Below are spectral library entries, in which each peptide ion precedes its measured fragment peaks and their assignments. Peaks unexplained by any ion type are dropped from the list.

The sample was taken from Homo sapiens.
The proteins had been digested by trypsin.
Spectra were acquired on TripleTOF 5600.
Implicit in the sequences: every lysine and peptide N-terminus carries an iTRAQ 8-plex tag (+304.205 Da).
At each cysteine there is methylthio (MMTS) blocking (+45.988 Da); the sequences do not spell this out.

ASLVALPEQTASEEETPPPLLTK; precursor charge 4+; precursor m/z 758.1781
```
199.106   18 [int(TP)]
227.103   29 [int(PE)]
259.094   18 [int(EE)]
355.161   39 [int(PEQ)]
376.249   38 [b1]
405.251   18 [int(PPPL)]
445.271   18 [b2-H2O]
451.317   59 [y1]
486.824   16 [y6++]
548.372   32 [a3]
552.371   50 [y2]
576.370   56 [b3]
665.455   23 [y3]
675.432   71 [b4]
746.468   100 [b5]
859.539   47 [b6]
875.586   29 [y5]
972.644   26 [y6]
1069.697   18 [y7]
```
Estimated confidence: secure

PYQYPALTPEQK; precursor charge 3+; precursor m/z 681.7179
```
136.077   49 [Y immonium]
141.101   27 [int(PA-CO)]
169.098   43 [int(PA)]
199.109   39 [int(TP)]
227.104   38 [int(PE)]
282.183   19 [int(PAL)]
305.210   22 [whole tag]
332.162   9 [int(YPA)]
355.164   13 [int(PEQ)]
383.230   9 [int(PALT)]
402.266   12 [b1]
403.241   33 [y4++]
451.315   56 [y1]
537.336   13 [a2]
561.364   12 [y2-H2O]
562.349   31 [y2-NH3]
565.326   31 [b2]
579.377   35 [y2]
665.386   10 [a3]
693.386   96 [b3]
708.415   24 [y3]
805.470   100 [y4]
828.454   15 [a4]
856.451   70 [b4]
906.519   10 [y5]
1024.541   40 [b6]
1137.624   13 [b7]
```
Estimated confidence: secure